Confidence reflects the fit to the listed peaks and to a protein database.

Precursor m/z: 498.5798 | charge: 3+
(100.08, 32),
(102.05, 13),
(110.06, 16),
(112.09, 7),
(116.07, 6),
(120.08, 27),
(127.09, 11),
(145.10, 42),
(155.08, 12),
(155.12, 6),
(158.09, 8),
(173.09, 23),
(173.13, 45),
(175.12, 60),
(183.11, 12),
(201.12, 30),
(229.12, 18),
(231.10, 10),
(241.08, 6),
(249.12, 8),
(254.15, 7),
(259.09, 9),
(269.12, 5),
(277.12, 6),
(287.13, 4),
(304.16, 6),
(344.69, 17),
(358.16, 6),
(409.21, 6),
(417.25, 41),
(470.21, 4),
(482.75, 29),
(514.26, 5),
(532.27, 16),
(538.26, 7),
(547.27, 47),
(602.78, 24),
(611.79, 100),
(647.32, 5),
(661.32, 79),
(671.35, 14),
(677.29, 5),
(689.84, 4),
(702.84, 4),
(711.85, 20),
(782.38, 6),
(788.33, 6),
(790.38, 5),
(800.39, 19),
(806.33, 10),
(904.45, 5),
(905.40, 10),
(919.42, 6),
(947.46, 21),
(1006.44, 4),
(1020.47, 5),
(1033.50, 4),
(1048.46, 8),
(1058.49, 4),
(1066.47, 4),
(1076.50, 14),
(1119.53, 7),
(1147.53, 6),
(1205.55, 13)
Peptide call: ATVEEFERDLER (0.99)
Elemental formula: C63H100N18O24 | Precursor mass error: +1.2 ppm | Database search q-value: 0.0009 | Observed mass: 1492.718 Da | Peptide ends: one end was not made by the enzyme | Order not fixed by the main ion series: none
Fragment matches:
175.12 y1
304.16 y2
417.25 y3
532.27 y4
344.69 y5²⁺
409.21 y6²⁺
482.75 y7²⁺
547.27 y8²⁺
611.79 y9²⁺
661.32 y10²⁺
711.85 y11²⁺
173.09 b2
158.09 y1-NH3
287.13 y2-NH3
514.26 y4-H2O
671.35 y5-NH3
800.39 y6-NH3
947.46 y7-NH3
1076.50 y8-NH3
538.26 y8-H2O²⁺
1205.55 y9-NH3
602.78 y9-H2O²⁺
702.84 y11-H2O²⁺
155.08 b2-H2O
254.15 b3-H2O
145.10 a2
173.13 int(TV-CO)
183.11 int(TV-H2O)
201.12 int(TV)
229.12 int(VE)
231.10 int(EE-CO)
241.08 int(EE-H2O)
249.12 int(EF-CO)
259.09 int(EE)
277.12 int(EF)
358.16 int(VEE)
102.05 imm(E)
112.09 imm(R-NH3)
120.08 imm(F)

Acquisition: Sample origin: Haloferax volcanii. The study maps the protein-protein interaction network of archaeal translation initiation factors and RNA polymerase subunits in Haloferax volcanii. N-terminally His6-tagged baits were overproduced in deletion or wild-type strains, affinity isolated under high salt, and co-isolated proteins identified by LC-MS/MS, with DHFR-overproducing and empty-vector strains as negative controls, in three biological replicates. Conditions of this sample: material: cytoplasmic extract, nickel affinity eluate; extract: His6-tag co-affinity isolation, tryptic digest. Enzyme: trypsin. Acquisition details: instrument LTQ Orbitrap Velos, fragmentation HCD.